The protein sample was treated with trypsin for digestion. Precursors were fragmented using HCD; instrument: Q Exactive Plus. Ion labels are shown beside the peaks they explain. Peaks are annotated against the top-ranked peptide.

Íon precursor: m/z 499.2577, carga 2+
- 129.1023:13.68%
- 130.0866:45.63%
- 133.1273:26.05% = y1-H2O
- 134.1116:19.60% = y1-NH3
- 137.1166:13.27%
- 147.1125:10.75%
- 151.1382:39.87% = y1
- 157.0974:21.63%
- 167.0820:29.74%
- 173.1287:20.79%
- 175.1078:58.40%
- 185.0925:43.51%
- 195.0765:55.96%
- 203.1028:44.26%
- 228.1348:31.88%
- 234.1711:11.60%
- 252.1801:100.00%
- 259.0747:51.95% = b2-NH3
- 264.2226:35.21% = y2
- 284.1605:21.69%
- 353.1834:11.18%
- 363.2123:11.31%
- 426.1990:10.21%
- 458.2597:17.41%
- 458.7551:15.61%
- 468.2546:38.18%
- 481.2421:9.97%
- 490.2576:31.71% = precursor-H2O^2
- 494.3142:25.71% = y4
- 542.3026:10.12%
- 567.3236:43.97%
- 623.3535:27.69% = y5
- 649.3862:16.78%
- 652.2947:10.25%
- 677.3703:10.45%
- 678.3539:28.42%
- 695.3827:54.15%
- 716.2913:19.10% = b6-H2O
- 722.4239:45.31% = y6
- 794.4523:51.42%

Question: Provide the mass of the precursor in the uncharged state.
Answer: M = (m/z − 1.00728) × 2 = 996.501 Da.

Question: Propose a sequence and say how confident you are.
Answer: QM(ox)VETELK(+4)
Est. probability: 90%

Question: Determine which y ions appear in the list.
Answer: y1, y2, y4, y5 and y6.

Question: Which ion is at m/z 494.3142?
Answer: m/z 494.3142 is due to y4, that is, the last 4 residues (TELK), charge 1+.

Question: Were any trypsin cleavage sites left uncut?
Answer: No, none.

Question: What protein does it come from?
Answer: 14-3-3 protein epsilon (YWHAE, P62258), residues 87 to 94.